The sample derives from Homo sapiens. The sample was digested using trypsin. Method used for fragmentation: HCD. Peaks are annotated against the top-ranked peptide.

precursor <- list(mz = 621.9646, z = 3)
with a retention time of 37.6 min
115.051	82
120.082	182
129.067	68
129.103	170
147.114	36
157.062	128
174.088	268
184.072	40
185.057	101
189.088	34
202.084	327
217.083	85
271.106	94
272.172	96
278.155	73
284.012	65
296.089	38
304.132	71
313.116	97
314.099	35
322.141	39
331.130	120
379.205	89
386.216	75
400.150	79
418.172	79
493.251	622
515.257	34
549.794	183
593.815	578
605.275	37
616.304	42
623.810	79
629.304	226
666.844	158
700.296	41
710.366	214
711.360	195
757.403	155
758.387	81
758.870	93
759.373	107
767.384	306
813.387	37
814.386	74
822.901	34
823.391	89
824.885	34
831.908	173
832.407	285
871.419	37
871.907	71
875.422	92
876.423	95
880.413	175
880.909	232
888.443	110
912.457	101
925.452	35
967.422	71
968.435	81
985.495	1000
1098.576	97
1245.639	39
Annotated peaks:
ion	m/z
y2 +PR	272.172
y3 +N	386.216
y4 +E	515.257
y5 +N	629.304
y6 +K	757.403
y6^2	379.205
y7 +M	888.443
y8 +P	985.495
y8^2	493.251
y9 +L	1098.576
y9^2	549.794
y10 +F	1245.639
y11^2 +S	666.844
y12^2 +S	710.366
y13^2 +N	767.384
y14^2 +E	831.908
y15^2 +S	875.422
b2 +NS	202.084
b3 +E	331.130
y7-NH3	871.419
y13-H2O^2	758.387
y13-NH3^2	758.870
y14-H2O^2	822.901
y14-NH3^2	823.391
b2-H2O	184.072
b2-NH3	185.057
b3-H2O	313.116
b3-NH3	314.099
a2	174.088
internal-SE-CO	189.088
internal-SE	217.083
internal-SSF-H2O	304.132
internal-SSF	322.141
imm. F	120.082
y13-NH3^2 iso1	759.373
y14^2 iso1	832.407
Possible identities:
* NSENSSFLPMKNENPR (very strong)
PTMs: none | Molecular formula: C77H122N24O28S | Theoretical neutral mass: 1862.8581 Da | Precursor error: +7.4 ppm | Source protein: Cytosolic carboxypeptidase 2 (AGBL2, Q5U5Z8) | Protein positions: 798-813 | Protein's organism: Homo sapiens